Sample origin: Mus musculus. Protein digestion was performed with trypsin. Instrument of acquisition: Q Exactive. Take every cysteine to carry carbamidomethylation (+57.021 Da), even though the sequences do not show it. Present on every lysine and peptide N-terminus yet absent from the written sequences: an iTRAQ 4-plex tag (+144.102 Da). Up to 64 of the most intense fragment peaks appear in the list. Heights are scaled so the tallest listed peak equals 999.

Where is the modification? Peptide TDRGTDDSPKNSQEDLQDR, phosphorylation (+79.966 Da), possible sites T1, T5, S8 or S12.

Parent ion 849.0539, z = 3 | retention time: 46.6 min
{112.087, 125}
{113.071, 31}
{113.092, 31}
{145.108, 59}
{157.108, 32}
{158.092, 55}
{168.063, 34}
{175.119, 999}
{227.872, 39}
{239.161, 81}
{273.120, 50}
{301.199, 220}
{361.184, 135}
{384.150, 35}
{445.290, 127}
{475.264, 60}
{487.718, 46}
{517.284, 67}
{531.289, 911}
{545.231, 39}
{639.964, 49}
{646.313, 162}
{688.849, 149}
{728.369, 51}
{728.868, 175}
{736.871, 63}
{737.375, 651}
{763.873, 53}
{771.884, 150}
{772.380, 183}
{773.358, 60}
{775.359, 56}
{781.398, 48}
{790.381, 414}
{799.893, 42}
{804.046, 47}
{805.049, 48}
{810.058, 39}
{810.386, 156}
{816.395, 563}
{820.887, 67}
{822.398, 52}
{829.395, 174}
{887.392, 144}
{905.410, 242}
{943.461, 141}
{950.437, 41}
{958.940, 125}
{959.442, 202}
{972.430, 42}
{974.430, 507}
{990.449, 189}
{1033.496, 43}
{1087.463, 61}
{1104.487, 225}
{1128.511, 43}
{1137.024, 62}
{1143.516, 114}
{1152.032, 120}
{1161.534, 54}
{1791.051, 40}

It sits on S8: TDRGTDDS(+79.97)PKNSQEDLQDR. Judged by b6 at 790.381 and b7 at 905.410, the fit is to S8 and not to T5. y11^2 at 737.375, y8 at 990.449 and y9 at 1104.487 can be matched with the modification on S8, but not with it on S12. The observation of b2 at 361.184, b6 at 790.381 and b7 at 905.410 is consistent with S8 and inconsistent with T1.

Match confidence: 0.99
Fragment matches: 112.087 = immonium R-17, 113.092 = immonium R-17 isotope, 145.108 = tag ion, 157.108 = y1-18, 158.092 = y1-17, 175.119 = y1, 273.120 = y2-17, 361.184 = b2, 487.718 = b8-98^2, 517.284 = b3, 531.289 = y4, 646.313 = y5, 688.849 = y10^2, 728.369 = y11-18^2, 728.868 = y11-17^2, 737.375 = y11^2, 771.884 = y12-98^2, 772.380 = y12-98^2 isotope, 773.358 = b6-17, 775.359 = y6, 790.381 = b6, 816.395 = parent-98^3, 829.395 = y13-98^2, 887.392 = b7-18, 905.410 = b7, 958.940 = b15-98^2, 959.442 = b15-98^2 isotope, 972.430 = y8-18, 974.430 = b8-98, 990.449 = y8, 1087.463 = y9-17, 1104.487 = y9, 1128.511 = b17^2, 1137.024 = b18-98^2